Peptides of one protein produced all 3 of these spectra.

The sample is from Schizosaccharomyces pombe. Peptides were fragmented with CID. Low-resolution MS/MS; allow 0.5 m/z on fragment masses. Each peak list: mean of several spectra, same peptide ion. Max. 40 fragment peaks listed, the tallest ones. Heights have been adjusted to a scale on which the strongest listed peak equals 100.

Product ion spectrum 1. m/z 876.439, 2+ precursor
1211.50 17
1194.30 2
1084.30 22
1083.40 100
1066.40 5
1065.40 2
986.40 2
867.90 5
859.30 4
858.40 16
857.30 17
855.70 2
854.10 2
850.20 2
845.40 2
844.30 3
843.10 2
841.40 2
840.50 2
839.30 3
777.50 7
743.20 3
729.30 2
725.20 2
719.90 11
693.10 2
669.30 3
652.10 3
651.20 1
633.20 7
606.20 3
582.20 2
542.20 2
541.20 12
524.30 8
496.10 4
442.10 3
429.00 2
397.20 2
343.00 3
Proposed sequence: VVDNLKPENNGSFYR, almost certain, 99%
Peak labels:
m/z 524.30: b5-NH3
m/z 541.20: b5
m/z 606.20: y10²⁺
m/z 669.30: b6
m/z 719.90: y12²⁺
m/z 743.20: y6
m/z 777.50: y13²⁺
m/z 839.30: y7-H2O
m/z 857.30: y7
m/z 1065.40: y9-H2O
m/z 1066.40: y9-NH3
m/z 1083.40: y9
m/z 1084.30: y9+i
m/z 1211.50: y10

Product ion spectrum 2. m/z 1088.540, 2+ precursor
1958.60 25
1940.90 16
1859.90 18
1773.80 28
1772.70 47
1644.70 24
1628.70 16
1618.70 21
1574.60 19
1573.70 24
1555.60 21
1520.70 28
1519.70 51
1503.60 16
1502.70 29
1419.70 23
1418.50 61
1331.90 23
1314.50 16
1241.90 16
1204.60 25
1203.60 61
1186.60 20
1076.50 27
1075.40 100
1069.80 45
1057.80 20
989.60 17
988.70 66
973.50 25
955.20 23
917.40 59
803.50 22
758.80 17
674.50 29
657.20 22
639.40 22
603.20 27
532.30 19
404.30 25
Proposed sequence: TVELDVTSQQSANEAAQSVAK, almost certain, 99%
Peak labels:
m/z 404.30: y4
m/z 532.30: y5
m/z 603.20: y6
m/z 639.40: b6-H2O
m/z 657.20: b6
m/z 674.50: y7
m/z 803.50: y8
m/z 917.40: y9
m/z 973.50: b9
m/z 988.70: y10 or y19²⁺
m/z 1075.40: y11
m/z 1076.50: y11+i
m/z 1186.60: y12-NH3
m/z 1203.60: y12
m/z 1204.60: y12+i
m/z 1314.50: y13-NH3
m/z 1331.90: y13
m/z 1418.50: y14
m/z 1419.70: y14+i
m/z 1502.70: b14
m/z 1503.60: b14+i
m/z 1519.70: y15
m/z 1520.70: y15+i
m/z 1555.60: b15-H2O
m/z 1573.70: b15
m/z 1574.60: b15+i
m/z 1618.70: y16
m/z 1644.70: b16
m/z 1772.70: b17
m/z 1773.80: b17+i
m/z 1859.90: b18
m/z 1940.90: b19-H2O

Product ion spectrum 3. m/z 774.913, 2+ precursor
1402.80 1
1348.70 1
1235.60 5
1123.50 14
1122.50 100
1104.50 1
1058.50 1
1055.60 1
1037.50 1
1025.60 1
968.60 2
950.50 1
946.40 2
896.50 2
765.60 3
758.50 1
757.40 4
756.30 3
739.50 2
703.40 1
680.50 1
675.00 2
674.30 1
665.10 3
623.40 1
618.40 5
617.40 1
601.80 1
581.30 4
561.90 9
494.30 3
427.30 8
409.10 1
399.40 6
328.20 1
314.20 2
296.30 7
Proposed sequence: VTIIPEESVSSM(ox)LK, almost certain, 99%
Peak labels:
m/z 296.30: b3-H2O
m/z 314.20: b3
m/z 399.40: a4
m/z 427.30: b4
m/z 494.30: y4
m/z 561.90: y10²⁺
m/z 581.30: y5
m/z 618.40: y11²⁺
m/z 896.50: y8
m/z 950.50: b9-H2O
m/z 1055.60: b10
m/z 1122.50: y10
m/z 1123.50: y10+i
m/z 1235.60: y11

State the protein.
Uncharacterized oxidoreductase C663.09c (SPCC663.09c, Q7Z9I2).

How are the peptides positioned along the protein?
TVELDVTSQQSANEAAQSVAK (58-78), VTIIPEESVSSMLK (217-230), VVDNLKPENNGSFYR (231-245).

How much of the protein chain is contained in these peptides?
20% (50 of 253 residues).